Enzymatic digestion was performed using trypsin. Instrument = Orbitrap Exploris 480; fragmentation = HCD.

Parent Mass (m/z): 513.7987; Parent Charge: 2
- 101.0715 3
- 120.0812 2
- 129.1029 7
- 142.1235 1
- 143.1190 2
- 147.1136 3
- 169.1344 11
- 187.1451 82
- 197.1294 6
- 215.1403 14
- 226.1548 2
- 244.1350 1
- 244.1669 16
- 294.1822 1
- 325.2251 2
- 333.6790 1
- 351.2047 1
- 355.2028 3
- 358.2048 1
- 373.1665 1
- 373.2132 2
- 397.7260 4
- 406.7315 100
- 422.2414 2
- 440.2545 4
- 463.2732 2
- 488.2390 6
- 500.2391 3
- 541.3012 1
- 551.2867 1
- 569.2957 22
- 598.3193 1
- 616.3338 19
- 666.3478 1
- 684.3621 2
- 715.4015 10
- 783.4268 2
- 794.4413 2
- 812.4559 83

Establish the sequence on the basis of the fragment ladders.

Neutral mass 1025.583 Da (precursor m/z 513.7987, 2+).

y ions: C-terminus first, starting mass water plus a proton (19.018):
y1 147.1136: +128.0958 = K
y2 244.1669: +97.0533 = P
y3 373.2132: +129.0463 = E
y4 488.2390: +115.0258 = D
y5 616.3338: +128.0948 = K
y6 715.4015: +99.0677 = V
y7 812.4559: +97.0544 = P
Step from the last y ion to MH+: 214.13 = a gap that may be L/I + T (this step gives no order)

b-ion ladder, read starting at the N-terminus, from a single proton (1.007):
b2 215.1403: +214.1330 = a gap that may be L/I + T (this step gives no order)
b? 783.4268: +568.2865 = a gap, left open
Difference between MH+ less water and the last b ion: 225.15 = a gap that may be K + P (this step gives no order)

Partial sequence: [gap 214.1330]PVKDEPK.

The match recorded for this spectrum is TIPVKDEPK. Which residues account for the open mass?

214.1330: TI, 214.132 by calculation
Calculated mass 1025.576 Da; observed 1025.583 Da.

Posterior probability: 99%
Peak annotations: y1-H2O 129.1029, y1 147.1136, a2 187.1451, b2-H2O 197.1294, b2 215.1403, y2-H2O 226.1548, y2 244.1669, b3-H2O 294.1822, int. PVK 325.2251, y3-H2O 355.2028, y6(2+) 358.2048, y3 373.2132, y7-H2O(2+) 397.7260, y7(2+) 406.7315, int. PVKD 440.2545, y8(2+) 463.2732, y4 488.2390, int. PVKDE 569.2957, y5-H2O 598.3193, y5 616.3338, int. PVKDEP 666.3478, y6 715.4015, b7 783.4268, y7-H2O 794.4413, y7 812.4559